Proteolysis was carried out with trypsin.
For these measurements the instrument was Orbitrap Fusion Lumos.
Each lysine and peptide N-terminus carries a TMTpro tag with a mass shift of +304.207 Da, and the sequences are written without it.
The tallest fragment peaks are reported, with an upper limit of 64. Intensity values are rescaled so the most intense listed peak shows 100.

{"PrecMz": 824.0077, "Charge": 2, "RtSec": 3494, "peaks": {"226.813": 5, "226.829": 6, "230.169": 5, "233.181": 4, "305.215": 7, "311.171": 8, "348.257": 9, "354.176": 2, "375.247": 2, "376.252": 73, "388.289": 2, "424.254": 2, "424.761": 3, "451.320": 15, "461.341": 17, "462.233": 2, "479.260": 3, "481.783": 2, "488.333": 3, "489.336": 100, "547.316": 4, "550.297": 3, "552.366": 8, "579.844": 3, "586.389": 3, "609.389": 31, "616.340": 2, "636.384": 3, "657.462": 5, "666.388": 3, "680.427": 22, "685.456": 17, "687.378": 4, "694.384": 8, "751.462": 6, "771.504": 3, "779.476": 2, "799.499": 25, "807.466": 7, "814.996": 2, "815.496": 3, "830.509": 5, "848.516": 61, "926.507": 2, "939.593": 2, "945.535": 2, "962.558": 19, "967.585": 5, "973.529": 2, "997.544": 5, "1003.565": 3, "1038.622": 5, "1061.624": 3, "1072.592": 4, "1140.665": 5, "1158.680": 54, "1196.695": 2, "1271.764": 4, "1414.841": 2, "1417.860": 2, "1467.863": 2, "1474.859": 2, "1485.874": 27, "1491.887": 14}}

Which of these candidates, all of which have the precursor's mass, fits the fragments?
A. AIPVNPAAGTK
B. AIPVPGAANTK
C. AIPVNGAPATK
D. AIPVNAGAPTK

A. Compare the matched b and y ions: 22 for A, 14 for B, 17 for C and 17 for D.

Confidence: very high, 99%
Fragment assignments: 489.336 [b2] | 376.252 [b1] | 848.516 [y6] | 1158.680 [y9] | 609.389 [y3] | 799.499 [b5] | 680.427 [y4] | 962.558 [y7] | 685.456 [b4] | 461.341 [a2] | 451.320 [y1] | 348.257 [a1] | 311.171 [int PVN] | 552.366 [y2] | 305.215 [whole tag] | 751.462 [y5] | 967.585 [b7] | 657.462 [a4] | 1140.665 [y9-H2O] | 1038.622 [b8] | 830.509 [y6-H2O] | 1271.764 [y10] | 586.389 [b3] | 815.496 [parent-NH3++] | 771.504 [a5] | 579.844 [y9++] | 550.297 [int PVNPAA] | 424.761 [y6++] | 479.260 [int PVNPA] | 636.384 [y10++] | 1061.624 [y8] | 1196.695 [b10] | 814.996 [parent-H2O++] | 945.535 [y7-NH3] | 354.176 [int NPAA] | 424.254 [int IPVN] | 481.783 [y7++] | 939.593 [a7]